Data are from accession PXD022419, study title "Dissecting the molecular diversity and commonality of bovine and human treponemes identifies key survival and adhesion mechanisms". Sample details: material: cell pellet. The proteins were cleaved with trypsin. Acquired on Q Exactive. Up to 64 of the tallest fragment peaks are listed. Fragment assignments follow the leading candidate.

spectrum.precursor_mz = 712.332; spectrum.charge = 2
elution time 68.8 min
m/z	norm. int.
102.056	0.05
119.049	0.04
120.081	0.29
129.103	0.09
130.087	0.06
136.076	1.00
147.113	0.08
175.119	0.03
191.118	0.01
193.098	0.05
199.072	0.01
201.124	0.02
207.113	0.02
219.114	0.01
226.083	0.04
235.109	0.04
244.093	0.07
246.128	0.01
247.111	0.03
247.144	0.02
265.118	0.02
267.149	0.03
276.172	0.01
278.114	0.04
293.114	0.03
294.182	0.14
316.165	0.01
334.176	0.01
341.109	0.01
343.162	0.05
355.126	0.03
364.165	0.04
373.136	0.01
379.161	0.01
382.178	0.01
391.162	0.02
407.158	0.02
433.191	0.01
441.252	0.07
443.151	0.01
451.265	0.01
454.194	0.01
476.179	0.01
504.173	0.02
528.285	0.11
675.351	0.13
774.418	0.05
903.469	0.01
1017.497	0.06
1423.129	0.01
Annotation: 147.113 = y(1) +K | 294.182 = y(2) +F | 441.252 = y(3) +F | 528.285 = y(4) +S | 675.351 = y(5) +F | 774.418 = y(6) +V | 903.469 = y(7) +E | 1017.497 = y(8) +N | 278.114 = b(3) +GGY | 407.158 = b(4) +E | 129.103 = y(1)-18 | 130.087 = y(1)-17 | 276.172 = y(2)-18 | 504.173 = b(5)-17 | 379.161 = a(4) | 207.113 = FS-28 internal | 226.083 = EN-18 internal | 235.109 = FS internal | 244.093 = EN internal | 247.144 = VF internal | 265.118 = YE-28 internal | 293.114 = YE internal | 316.165 = VFS-18 internal | 334.176 = VFS internal | 343.162 = NEV internal | 355.126 = ENE-18 internal | 364.165 = FSF-18 internal | 373.136 = ENE internal | 382.178 = FSF internal | 102.056 = imm E | 120.081 = imm F | 136.076 = imm Y
Rank 1: GGYENEVFSFFK
Est. probability: 99%
Runners-up: nothing close
Explained intensity: 88% | Cleavages seen: 9 of 11 | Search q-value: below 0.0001